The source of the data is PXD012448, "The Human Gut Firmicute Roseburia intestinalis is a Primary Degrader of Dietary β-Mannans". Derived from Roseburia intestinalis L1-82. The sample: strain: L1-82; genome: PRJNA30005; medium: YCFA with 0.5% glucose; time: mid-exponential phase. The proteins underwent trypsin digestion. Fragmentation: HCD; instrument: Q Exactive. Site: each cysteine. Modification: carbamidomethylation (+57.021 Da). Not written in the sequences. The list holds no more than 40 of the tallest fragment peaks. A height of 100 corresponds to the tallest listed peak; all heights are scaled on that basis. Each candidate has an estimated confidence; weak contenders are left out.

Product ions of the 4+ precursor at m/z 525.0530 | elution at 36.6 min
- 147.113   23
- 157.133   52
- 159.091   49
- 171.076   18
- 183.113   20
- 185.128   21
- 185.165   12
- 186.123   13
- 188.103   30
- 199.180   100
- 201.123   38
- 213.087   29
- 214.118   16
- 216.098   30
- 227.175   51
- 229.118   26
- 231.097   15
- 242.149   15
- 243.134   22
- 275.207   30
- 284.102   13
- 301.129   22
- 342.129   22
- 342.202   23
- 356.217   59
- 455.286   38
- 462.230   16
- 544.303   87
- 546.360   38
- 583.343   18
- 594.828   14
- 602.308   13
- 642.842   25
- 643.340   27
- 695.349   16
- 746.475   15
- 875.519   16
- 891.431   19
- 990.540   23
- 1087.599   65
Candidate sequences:
- LIEVIAGVNTPDETVSAIKK (high)
Mass error: +4.8 ppm; Intensity explained: 83%; Backbone bonds with an ion: 11 of 19; Stretches of unproven order: I5-N9, T14-V15, S16-I18
Identified fragments:
- 147.113   23 y1
- 157.133   52 int(IA-CO)
- 159.091   49 none
- 171.076   18 none
- 183.113   20 int(TV-H2O)
- 185.128   21 int(IA)
- 185.165   12 none
- 186.123   13 int(VN-CO)
- 188.103   30 int(NT-CO)
- 199.180   100 a2
- 201.123   38 int(TV)
- 213.087   29 int(PD)
- 214.118   16 int(VN)
- 216.098   30 int(NT)
- 227.175   51 b2
- 229.118   26 int(EV)
- 231.097   15 int(ET)
- 242.149   15 int(IAG)
- 243.134   22 int(IE)
- 275.207   30 y2
- 284.102   13 none
- 301.129   22 none
- 342.129   22 int(PDE)
- 342.202   23 int(IEV)
- 356.217   59 b3
- 455.286   38 b4
- 462.230   16 none
- 544.303   87 y10²⁺
- 546.360   38 y5
- 583.343   18 none
- 594.828   14 y11²⁺
- 602.308   13 none
- 642.842   25 y12-H2O²⁺
- 643.340   27 y12-NH3²⁺
- 695.349   16 none
- 746.475   15 y7
- 875.519   16 y8
- 891.431   19 none
- 990.540   23 y9
- 1087.599   65 y10